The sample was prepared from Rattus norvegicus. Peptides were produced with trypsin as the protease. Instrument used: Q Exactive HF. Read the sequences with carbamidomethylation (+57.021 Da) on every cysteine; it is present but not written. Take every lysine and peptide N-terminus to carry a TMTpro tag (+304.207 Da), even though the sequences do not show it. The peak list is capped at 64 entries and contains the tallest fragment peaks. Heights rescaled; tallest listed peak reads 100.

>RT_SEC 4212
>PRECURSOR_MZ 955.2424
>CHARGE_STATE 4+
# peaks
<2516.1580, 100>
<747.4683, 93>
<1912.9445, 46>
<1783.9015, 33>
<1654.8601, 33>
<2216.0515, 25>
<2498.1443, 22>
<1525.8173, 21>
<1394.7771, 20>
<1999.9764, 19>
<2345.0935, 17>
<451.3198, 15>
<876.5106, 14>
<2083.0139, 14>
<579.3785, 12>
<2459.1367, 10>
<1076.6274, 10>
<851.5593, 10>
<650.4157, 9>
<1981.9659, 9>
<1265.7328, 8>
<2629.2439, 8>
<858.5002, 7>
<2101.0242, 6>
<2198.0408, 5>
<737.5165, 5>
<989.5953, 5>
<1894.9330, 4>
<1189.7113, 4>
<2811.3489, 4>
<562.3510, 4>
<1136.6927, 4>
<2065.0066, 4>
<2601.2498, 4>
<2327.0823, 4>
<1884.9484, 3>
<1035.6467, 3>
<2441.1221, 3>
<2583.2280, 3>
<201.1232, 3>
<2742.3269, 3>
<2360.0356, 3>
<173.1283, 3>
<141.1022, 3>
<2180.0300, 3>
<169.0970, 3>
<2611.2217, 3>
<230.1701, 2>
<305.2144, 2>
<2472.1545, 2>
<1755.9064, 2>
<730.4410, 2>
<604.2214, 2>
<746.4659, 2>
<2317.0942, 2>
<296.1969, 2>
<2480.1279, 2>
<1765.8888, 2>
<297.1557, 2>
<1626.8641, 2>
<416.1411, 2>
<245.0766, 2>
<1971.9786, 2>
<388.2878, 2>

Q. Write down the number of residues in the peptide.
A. 26 residues in total.

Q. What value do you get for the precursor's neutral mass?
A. The neutral mass is 3816.940 Da, from (m/z − 1.00728) × 4.

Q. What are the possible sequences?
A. KNPSTEEMEEESTDENGLLSLEPAQK
Certainty: 99%

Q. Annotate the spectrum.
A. 451.32 is y1+ | 579.38 is y2+ | 650.42 is y3+ | 747.47 is y4+ | 876.51 is y5+ | 989.60 is y6+ | 1076.63 is y7+ | 1189.71 is y8+ | 737.52 is b1+ | 851.56 is b2+ | 1035.65 is b4+ | 1136.69 is b5+ | 1265.73 is b6+ | 1394.78 is b7+ | 1525.82 is b8+ | 1654.86 is b9+ | 1783.90 is b10+ | 1912.94 is b11+ | 1999.98 is b12+ | 2101.02 is b13+ | 2216.05 is b14+ | 2345.09 is b15+ | 2459.14 is b16+ | 2516.16 is b17+ | 2629.24 is b18+ | 2742.33 is b19+ | 562.35 is y2-NH3+ | 730.44 is y4-NH3+ | 858.50 is y5-H2O+ | 1765.89 is b10-H2O+ | 1894.93 is b11-H2O+ | 1981.97 is b12-H2O+ | 2083.01 is b13-H2O+ | 2198.04 is b14-H2O+ | 2327.08 is b15-H2O+ | 2441.12 is b16-H2O+ | 2498.14 is b17-H2O+ | 2611.22 is b18-H2O+ | 2811.35 is b20-H2O+ | 1626.86 is a9+ | 1755.91 is a10+ | 1884.95 is a11+ | 1971.98 is a12+ | 2317.09 is a15+ | 2601.25 is a18+ | 141.10 is internal PA-CO | 169.10 is internal PA | 173.13 is internal LS-CO | 201.12 is internal LS | 245.08 is internal DE | 297.16 is internal PAQ | 416.14 is internal DENG | 305.21 is tag ion

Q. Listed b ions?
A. b1, b2, b4, b5, b6, b7, b8, b9, b10, b11, b12, b13, b14, b15, b16, b17, b18 and b19.